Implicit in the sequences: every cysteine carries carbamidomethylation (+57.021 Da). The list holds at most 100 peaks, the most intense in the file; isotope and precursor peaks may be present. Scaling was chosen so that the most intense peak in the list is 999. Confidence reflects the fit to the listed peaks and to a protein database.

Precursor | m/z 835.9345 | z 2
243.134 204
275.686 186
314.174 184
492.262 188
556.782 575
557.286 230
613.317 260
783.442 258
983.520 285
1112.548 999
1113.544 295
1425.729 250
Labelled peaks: 783.44 (b7), 983.52 (b9 +EA), 492.26 (b9^2+), 1112.55 (b10 +E), 556.78 (b10^2+), 613.32 (b11^2+ +L), 1425.73 (b13 +EA), 243.13 (int LE), 314.17 (int LEA), 557.29 (b10^2+ isotope), 1113.54 (b10 isotope)
Suggested sequence: ERLEAAIEAELEAVGA (90%)
Formula: C71H119N19O27; Monoisotopic mass: 1669.8523 Da; Share of listed intensity explained: 95%; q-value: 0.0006; Protein: Fe-S cluster assembly protein SufD (RAM_14385, A0A9R0NVL4); Location: 375-390; Organism: Amycolatopsis mediterranei; Neutral mass: 1669.854 Da

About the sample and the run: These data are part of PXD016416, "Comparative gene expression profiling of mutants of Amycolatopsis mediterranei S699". The biological material was derived from Amycolatopsis mediterranei S699. The sample: material: cells. Protein digestion was performed with trypsin. MS used: Q Exactive.